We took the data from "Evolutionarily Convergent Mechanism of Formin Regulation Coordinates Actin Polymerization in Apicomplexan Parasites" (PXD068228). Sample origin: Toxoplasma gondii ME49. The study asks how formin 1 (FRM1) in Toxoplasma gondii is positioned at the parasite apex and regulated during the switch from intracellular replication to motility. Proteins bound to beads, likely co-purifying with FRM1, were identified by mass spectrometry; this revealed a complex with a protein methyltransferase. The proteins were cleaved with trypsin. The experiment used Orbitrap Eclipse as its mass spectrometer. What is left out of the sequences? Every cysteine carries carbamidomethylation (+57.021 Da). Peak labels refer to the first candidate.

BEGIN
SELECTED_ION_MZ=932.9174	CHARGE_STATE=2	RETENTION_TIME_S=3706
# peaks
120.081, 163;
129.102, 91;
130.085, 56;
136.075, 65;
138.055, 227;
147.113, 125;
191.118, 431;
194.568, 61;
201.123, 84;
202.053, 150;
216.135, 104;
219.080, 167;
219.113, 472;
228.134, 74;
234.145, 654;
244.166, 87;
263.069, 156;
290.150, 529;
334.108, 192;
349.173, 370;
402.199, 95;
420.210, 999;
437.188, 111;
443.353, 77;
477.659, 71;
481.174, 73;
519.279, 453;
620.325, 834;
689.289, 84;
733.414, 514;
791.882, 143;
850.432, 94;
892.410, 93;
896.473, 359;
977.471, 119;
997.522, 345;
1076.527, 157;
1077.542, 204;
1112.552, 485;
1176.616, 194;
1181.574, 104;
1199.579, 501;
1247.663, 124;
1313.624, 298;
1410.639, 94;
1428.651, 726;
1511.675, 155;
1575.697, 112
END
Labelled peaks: y1+ +K (147.113); y2+ +S (234.145); y3+ +D (349.173); y4+ +A (420.210); y5+ +V (519.279); y6+ +T (620.325); y7+ +L (733.414); y8+ +Y (896.473); y9+ +T (997.522); y10+ +D (1112.552); y11+ +S (1199.579); y12+ +N (1313.624); y13+ +D (1428.651); y14+ +M(ox) (1575.697); b2+ +AF (219.113); b3+ +A (290.150); b4+ +M(ox) (437.188); y1-H2O+ (129.102); y1-NH3+ (130.085); y2-H2O+ (216.135); y4-H2O+ (402.199); y11-H2O+ (1181.574); y13-H2O+ (1410.639); b7-CH4SO+ (689.289); a2+ (191.118); TV internal (201.123); AM(ox) internal (219.080); M(ox)D internal (263.069); AM(ox)D internal (334.108); FAM(ox)D internal (481.174); immonium F (120.081); immonium Y (136.075)
Best hit: AFAM(ox)DNSDTYLTVADSK
Assignment confidence: 0.99
Other possibilities: -
Theoretical neutral mass: 1863.8197 Da; Share of listed intensity explained: 83%; Bonds covered: 15 of 16; Protein: Mitotic checkpoint protein, BUB3 family protein (TGME49_245470, A0A125YYJ8); Position in protein: 140-156; Protein's organism: Toxoplasma gondii